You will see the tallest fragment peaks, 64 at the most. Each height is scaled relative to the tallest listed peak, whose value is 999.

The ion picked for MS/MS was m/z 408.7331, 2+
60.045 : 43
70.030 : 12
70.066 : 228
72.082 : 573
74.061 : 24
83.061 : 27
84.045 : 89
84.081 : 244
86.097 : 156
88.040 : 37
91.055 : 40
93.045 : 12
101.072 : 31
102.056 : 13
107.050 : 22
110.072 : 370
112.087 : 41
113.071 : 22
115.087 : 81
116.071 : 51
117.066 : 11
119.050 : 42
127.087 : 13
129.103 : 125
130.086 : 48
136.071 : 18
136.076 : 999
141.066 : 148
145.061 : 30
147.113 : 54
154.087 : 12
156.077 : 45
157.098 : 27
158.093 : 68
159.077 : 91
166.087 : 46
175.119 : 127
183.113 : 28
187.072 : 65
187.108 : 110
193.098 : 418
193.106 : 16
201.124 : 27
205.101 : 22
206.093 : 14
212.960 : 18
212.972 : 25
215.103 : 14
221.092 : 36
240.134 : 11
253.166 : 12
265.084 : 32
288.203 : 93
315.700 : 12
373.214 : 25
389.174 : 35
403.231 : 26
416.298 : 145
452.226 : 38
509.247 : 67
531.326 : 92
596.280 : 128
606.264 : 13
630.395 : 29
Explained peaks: y1 +R at 175.119; y2 +I at 288.203; y3 +K at 416.298; y4 +D at 531.326; y5 +V at 630.395; y5 2+ at 315.700; y6 2+ +D at 373.214; b2 +AD at 187.072; y1-NH3 at 158.093; a2 at 159.077; Imm-V at 72.082; Imm-K-NH3 at 84.081; Imm-L/I at 86.097; Imm-D at 88.040; Imm-R-NH3 at 112.087
First choice: ADVDKIR
Conf.: high
Lower-ranked matches: EGVDKIR (very low)
PTMs: none | Chemical formula: C34H61N11O12 | Theoretical neutral mass: 815.4501 Da | Precursor mass error: +1.9 ppm | Intensity explained: 32% | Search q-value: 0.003 | Order not shown by the fragments: none

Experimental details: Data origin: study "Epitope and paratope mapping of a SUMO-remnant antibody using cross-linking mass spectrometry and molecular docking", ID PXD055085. Sample source (organism): Oryctolagus sp. 'Rabbit_OD'. The study characterises a rabbit SUMO-remnant antibody that enriches peptides carrying the NQTGG remnant. It uses de novo sequencing of the antibody after digestion with different proteases, and cross-linking of the antibody with NQTGG-containing peptides, to map the paratope and key residues in the complementarity-determining regions. The proteins had been digested by trypsin. Fragmentation type: HCD.